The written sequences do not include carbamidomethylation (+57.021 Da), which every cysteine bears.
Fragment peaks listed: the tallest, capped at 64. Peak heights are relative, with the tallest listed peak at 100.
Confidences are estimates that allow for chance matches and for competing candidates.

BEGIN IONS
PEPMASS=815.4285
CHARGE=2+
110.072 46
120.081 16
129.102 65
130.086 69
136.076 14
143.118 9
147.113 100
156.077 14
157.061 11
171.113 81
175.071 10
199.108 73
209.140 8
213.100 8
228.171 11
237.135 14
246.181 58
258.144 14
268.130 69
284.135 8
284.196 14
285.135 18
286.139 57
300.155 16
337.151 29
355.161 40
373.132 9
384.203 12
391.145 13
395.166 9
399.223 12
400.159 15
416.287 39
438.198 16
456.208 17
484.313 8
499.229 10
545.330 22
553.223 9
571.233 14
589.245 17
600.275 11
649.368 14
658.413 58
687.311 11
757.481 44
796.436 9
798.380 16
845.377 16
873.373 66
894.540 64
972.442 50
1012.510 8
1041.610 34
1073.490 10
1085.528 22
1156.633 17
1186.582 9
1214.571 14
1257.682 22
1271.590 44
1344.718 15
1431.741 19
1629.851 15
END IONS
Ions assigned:
Imm-H: 110.072
Imm-F: 120.081
y1-H2O+: 129.102
y1-NH3+: 130.086
y1+: 147.113
internal-SS-H2O: 157.061
a2+: 171.113
internal-SS: 175.071
b2+: 199.108
internal-HV-CO: 209.140
y2-H2O+: 228.171
internal-HV: 237.135
y2+: 246.181
a3+: 258.144
b3-H2O+: 268.130
internal-FH: 285.135
b3+: 286.139
internal-LEG: 300.155
b4-H2O+: 355.161
internal-FHV: 384.203
internal-SSTD: 391.145
internal-VLEG: 399.223
internal-DFH: 400.159
y4+: 416.287
b5-H2O+: 456.208
internal-DFHV: 499.229
y5+: 545.330
b6-H2O+: 571.233
b6+: 589.245
y6+: 658.413
y7+: 757.481
a8+: 845.377
b8+: 873.373
y8+: 894.540
b9+: 972.442
y9+: 1041.610
b10+: 1085.528
y10+: 1156.633
b11+: 1214.571
y11+: 1257.682
b12+: 1271.590
y12+: 1344.718
y13+: 1431.741
prec+: 1629.851
Interpretation: (fo)-GISSTDFHVLEGLVK, 90%
Calculated monoisotopic mass: 1628.8410 Da; Error: +0.9 ppm; Intensity explained: 86%; Cleavages seen: 13 of 14; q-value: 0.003; Observed mass: 1628.842 Da; Residues the ladder does not order: G1-I2

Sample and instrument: Species in the dataset: Spodoptera frugiperda and Trichoplusia ni. Sample details: strain: Sf21; material: cells; extract: tryptic peptides, high pH reversed-phase prefractionated; method: MaxQuant Andromeda peak list, HCD FTMS. Enzymatic digestion was performed using trypsin. Fragment peaks have been charge-reduced to 1+ wherever their charge could be determined.